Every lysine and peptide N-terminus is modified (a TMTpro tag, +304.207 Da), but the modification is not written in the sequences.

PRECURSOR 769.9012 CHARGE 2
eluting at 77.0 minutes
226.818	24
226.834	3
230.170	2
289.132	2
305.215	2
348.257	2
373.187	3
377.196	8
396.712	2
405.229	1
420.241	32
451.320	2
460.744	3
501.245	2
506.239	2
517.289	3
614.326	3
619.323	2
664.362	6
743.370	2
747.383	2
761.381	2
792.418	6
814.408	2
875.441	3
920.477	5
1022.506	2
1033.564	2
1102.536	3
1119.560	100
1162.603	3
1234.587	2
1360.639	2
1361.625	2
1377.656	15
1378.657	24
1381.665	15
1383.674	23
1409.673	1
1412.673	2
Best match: DPFQQLEAMR
Confidence: firm, 99%
Elemental formula: C61[13C]7H108N16[15N]2O20S | Cleavages seen: 7 of 9 | From protein: Adventurous gliding motility protein U (agmU, Q6MMZ1) | Protein positions: 868-877 | Residues the ladder does not order: A8-R10
Interpreted peaks:
y9	1119.560
b1	420.241
y3	377.196
b3	664.362
b4	792.418
b5	920.477
y9-NH3	1102.536
int. PFQQL	614.326
int. PFQ	373.187
b7	1162.603
y7	875.441
b2	517.289
y5	619.323
b6	1033.564
int. PFQQ	501.245
y2-NH3	289.132
cleaved tag	305.215
precursor-NH3^2+	761.381
y4	506.239
int. PFQQLE	743.370
y6	747.383
y8	1022.506

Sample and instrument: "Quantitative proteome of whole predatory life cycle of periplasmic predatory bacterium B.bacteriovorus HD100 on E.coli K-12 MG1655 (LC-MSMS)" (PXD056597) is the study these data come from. Species of origin: Bdellovibrio bacteriovorus HD100. Proteins were digested with trypsin. These spectra were measured on Orbitrap Fusion Lumos.